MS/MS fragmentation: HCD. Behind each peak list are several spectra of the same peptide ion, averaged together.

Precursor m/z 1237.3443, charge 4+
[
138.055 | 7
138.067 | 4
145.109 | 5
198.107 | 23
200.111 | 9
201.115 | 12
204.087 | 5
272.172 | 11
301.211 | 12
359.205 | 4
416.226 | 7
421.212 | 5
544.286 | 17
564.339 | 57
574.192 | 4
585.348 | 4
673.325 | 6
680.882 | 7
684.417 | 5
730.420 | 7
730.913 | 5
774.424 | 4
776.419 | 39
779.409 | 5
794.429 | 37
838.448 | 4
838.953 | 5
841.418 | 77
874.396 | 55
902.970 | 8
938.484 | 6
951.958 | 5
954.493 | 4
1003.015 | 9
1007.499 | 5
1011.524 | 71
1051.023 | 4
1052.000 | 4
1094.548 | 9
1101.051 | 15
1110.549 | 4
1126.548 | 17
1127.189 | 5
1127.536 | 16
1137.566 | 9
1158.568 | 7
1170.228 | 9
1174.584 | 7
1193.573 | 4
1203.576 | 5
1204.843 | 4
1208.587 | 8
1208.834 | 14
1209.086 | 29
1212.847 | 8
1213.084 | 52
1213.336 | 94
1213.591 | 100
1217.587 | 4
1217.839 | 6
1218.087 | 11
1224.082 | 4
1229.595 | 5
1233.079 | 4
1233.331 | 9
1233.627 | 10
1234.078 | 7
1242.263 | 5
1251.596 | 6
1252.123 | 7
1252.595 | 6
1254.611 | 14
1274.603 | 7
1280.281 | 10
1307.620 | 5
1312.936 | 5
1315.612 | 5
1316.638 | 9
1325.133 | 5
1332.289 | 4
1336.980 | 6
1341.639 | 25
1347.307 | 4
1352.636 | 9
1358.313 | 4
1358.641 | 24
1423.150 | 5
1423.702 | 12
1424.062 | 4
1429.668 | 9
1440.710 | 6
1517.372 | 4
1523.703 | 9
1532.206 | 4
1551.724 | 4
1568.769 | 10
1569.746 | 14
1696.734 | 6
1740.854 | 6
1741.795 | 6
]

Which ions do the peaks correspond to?
841.418 y8, 1011.524 y10, 564.339 b4-H3PO4, 874.396 b6, 776.419 b6-H3PO4, 544.286 y5, 1127.536 b26^3 M+1, 301.211 b1, 272.172 y2, 1233.331 p-NH3^4 M+1, 1316.638 b20^2, 1003.015 b16-H3PO4^2, 902.970 b14-H3PO4^2, 1212.847 p-H3PO4^4, 680.882 b10-H3PO4^2, 416.226 y4, 1174.584 b19-H3PO4^2, 730.420 b11-H3PO4^2, 1274.603 b30^3, 673.325 y6, 938.484 b15-H3PO4^2, 1440.710 b10-H2O, 951.958 b14^2, 779.409 b11^2, 1307.620 b20-H2O^2, 1325.133 b21-H3PO4^2, 838.953 b13-H3PO4^2 M+1, 1127.189 b26^3, 421.212 y8^2, 145.109 intact tag, 730.913 b11-H3PO4^2 M+1, 684.417 internal PNTK(itraq4)V, 574.192 internal PPS(ph)PD, 1110.549 b18-H3PO4^2, 1052.000 b16^2, 1358.313 y35^3, 954.493 y9, 585.348 internal PNTK(itraq4), 359.205 y3, 1233.079 p-NH3^4, 838.448 b13-H3PO4^2

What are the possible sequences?
(itraq4)-RPPS(ph)PDPNTK(itraq4)VSEEAESQQWDTSK(itraq4)GDQVSQNGLPAEQGSPR (0.98)

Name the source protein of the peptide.
Spectrin beta chain, non-erythrocytic 1 (Sptbn1, Q62261), residues 2099 to 2139.

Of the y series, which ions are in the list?
y2, y3, y4, y5, y6, y8, y9, y10 and y35.

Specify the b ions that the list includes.
b1, b6, b11, b14, b16, b20, b26 and b30.

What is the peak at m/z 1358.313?
Identity of m/z 1358.313: y35^3 - the last 35 residues (PNTKVSEEAESQQWDTSKGDQVSQNGLPAEQGSPR), charge 3+.